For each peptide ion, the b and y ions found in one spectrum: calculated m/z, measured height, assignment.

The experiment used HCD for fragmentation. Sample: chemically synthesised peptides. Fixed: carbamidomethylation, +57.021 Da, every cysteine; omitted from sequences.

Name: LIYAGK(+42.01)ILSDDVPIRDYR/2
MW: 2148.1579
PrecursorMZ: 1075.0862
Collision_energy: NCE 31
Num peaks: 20
175.119 8 y1
227.175 8 b2
338.182 100 y2
390.239 2 b3
453.209 3 y3
461.276 3 b4
518.297 2 b5
688.403 15 b6
801.487 12 b7
819.447 9 y6
844.952 2 y14++
880.471 3 y15++
914.571 2 b8
918.516 28 y7
962.002 3 y16++
1018.544 2 y17++
1033.542 21 y8
1231.657 2 b11
1348.686 2 y11
1811.990 25 b16

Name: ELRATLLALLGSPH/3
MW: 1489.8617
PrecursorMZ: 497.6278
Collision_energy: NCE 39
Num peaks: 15
156.077 48 y1
253.130 100 y2
255.637 2 y5++
340.162 6 y3
397.183 41 y4
399.235 4 b3
470.272 2 b4
510.267 28 y5
571.320 13 b5
623.351 6 y6
684.404 44 b6
694.388 5 y7
797.488 32 b7
868.525 52 b8
981.609 13 b9

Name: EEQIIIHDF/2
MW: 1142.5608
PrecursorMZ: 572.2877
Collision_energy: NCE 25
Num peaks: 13
166.086 10 y1
259.092 11 b2
281.113 3 y2
387.151 18 b3
418.172 44 y3
443.245 9 y7++
489.748 3 b8++
500.235 6 b4
531.256 50 y4
613.319 4 b5
644.340 100 y5
757.424 41 y6
885.483 18 y7

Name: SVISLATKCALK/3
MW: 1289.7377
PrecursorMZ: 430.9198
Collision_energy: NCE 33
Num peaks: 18
147.113 45 y1
187.108 52 b2
260.197 15 y2
300.192 12 b3
310.183 4 y5++
331.234 9 y3
360.707 10 y6++
387.224 5 b4
396.226 31 y7++
452.768 31 y8++
491.265 34 y4
496.284 76 y9++
552.826 39 y10++
619.360 24 y5
720.407 63 y6
791.444 100 y7
904.528 36 y8
991.560 43 y9

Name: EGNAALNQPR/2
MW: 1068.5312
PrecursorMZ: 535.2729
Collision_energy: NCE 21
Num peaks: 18
175.119 1 y1
187.071 2 b2
272.172 57 y2
301.114 17 b3
372.151 21 b4
385.219 3 y7++
400.230 24 y3
442.241 10 y8++
443.188 17 b5
470.752 3 y9++
514.273 79 y4
556.273 9 b6
627.357 100 y5
670.315 3 b7
698.394 83 y6
769.432 21 y7
798.374 7 b8
883.474 3 y8